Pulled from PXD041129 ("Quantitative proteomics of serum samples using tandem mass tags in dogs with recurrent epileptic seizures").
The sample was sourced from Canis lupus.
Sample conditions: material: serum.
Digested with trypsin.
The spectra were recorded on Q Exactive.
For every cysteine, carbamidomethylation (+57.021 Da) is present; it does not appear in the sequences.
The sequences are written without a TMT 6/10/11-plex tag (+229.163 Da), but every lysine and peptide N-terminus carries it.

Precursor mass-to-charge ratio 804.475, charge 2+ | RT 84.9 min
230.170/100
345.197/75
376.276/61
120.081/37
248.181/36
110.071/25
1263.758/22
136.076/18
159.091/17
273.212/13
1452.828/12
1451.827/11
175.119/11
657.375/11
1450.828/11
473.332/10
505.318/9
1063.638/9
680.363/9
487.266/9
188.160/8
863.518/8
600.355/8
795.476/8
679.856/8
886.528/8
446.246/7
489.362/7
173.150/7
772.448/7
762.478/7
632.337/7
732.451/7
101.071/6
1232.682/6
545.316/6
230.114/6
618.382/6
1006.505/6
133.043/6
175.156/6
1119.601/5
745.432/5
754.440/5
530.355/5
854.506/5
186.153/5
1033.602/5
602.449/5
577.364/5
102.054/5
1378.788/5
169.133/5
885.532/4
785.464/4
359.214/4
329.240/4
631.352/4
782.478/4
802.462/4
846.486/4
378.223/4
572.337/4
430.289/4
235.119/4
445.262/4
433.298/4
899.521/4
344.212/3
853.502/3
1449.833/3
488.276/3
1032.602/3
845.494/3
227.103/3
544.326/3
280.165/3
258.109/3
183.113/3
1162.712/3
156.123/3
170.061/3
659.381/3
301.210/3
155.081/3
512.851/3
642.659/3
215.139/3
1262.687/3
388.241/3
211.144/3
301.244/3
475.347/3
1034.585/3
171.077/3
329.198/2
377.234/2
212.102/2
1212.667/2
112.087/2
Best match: DTVSITCLIK - 99%
Modifications: only the fixed ones | Formula: C65[13C]8H128N14[15N]2O21S | Monoisotopic mass: 1606.9370 Da | Intensity explained: 41% | Bonds covered: 9 of 9 | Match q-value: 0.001 | Measured neutral mass: 1606.935 Da | Specificity: one end was not made by the enzyme | Order taken from the database: none
Annotation: tag ion = 230.170; b1 = 345.197; y1 = 376.276; y9 = 1263.758; y7 = 1063.638; y5 = 863.518; prec-H2O++ = 795.476; b2 = 446.246; y2 = 489.362; y4 = 762.478; b4 = 632.337; b9 = 1232.682; b3 = 545.316; b7 = 1006.505; imm(C(cam)) = 133.043; b8 = 1119.601; b5 = 745.432; y3 = 602.449; b6 = 846.486; y8 = 1162.712